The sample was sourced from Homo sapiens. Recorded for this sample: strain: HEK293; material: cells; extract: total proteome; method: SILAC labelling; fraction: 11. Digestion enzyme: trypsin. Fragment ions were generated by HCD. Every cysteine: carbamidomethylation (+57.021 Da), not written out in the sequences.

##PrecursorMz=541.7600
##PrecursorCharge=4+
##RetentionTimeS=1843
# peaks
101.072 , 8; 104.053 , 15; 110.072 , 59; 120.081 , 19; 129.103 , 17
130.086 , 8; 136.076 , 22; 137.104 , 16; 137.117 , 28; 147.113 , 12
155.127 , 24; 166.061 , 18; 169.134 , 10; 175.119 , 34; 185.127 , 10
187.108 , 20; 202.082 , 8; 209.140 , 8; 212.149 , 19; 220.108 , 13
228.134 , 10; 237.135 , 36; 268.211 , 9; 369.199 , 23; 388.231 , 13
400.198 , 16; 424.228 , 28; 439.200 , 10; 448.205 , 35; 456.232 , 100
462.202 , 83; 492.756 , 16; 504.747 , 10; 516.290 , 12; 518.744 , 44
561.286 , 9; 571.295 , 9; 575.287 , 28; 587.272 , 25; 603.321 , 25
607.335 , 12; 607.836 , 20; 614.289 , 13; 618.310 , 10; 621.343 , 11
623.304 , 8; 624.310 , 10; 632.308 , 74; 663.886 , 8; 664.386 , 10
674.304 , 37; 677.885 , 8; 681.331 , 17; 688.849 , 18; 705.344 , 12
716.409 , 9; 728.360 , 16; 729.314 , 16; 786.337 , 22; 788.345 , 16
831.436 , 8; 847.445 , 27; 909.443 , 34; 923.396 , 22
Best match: ERNVDDGHIININSMSGHR - fairly confident
PTMs: none | Chemical formula: C87H142N32O31S | Precursor mass error: -6.0 ppm | Share of listed intensity explained: 51% | From protein: Dehydrogenase/reductase SDR family member 11 (DHRS11, Q6UWP2) | Position in protein: 138-156 | Order not shown by the fragments: E1-N3, V4-D5, G17-H18
Marked peaks: y4 (456.232); b8²⁺ (462.202); b11²⁺ (632.308); Imm-H (110.072); b9²⁺ (518.744); y6 (674.304); y1 (175.119); b10²⁺ (575.287); y5 (587.272); y3 (369.199); b8 (923.396); b7 (786.337); b12²⁺ (688.849); b6 (729.314); b3 (400.198); y7 (788.345); Imm-M (104.053); b5 (614.289); y4-NH3²⁺ (220.108); y4-NH3 (439.200); internal-IN (228.134); b11-H2O²⁺ (623.304); internal-NS (202.082)